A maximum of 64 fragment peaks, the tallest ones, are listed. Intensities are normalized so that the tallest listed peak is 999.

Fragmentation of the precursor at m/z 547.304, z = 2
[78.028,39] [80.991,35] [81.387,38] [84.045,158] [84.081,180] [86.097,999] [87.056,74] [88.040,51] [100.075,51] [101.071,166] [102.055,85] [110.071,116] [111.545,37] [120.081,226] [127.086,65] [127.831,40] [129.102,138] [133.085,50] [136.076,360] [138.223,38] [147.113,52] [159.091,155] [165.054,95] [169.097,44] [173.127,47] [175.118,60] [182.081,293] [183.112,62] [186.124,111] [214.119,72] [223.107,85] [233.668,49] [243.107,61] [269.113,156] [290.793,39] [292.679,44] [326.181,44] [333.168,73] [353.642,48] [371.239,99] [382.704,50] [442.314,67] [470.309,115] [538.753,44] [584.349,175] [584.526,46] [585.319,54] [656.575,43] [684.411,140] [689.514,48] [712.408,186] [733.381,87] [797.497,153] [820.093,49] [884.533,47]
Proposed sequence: RTIVNQISY
P(correct): 0.99
Mods: none
Formula: C48H80N14O15
Intensity explained: 55%
Bond coverage: 6 of 8
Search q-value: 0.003
From protein: Glutamine-dependent NAD(+) synthetase (NADSYN1, Q6IA69)
Order not shown by the fragments: R1-I3
Fragment annotation: 86.10 is immonium L/I | 136.08 is immonium Y | 182.08 is y1 | 712.41 is b6 | 584.35 is b5 | 101.07 is immonium Q | 84.05 is immonium Q-NH3 | 269.11 is y2 | 684.41 is a6 | 470.31 is b4 | 186.12 is internal VN-CO | 371.24 is b3 | 87.06 is immonium N | 214.12 is internal VN | 442.31 is a4 | 243.11 is internal NQ | 292.68 is b5++

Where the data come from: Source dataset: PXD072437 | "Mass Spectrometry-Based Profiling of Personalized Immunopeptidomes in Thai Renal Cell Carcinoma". Organism of origin: Homo sapiens. The peptides went into the measurement without being digested by a protease. The mass spectrometer used for acquisition was Q Exactive HF.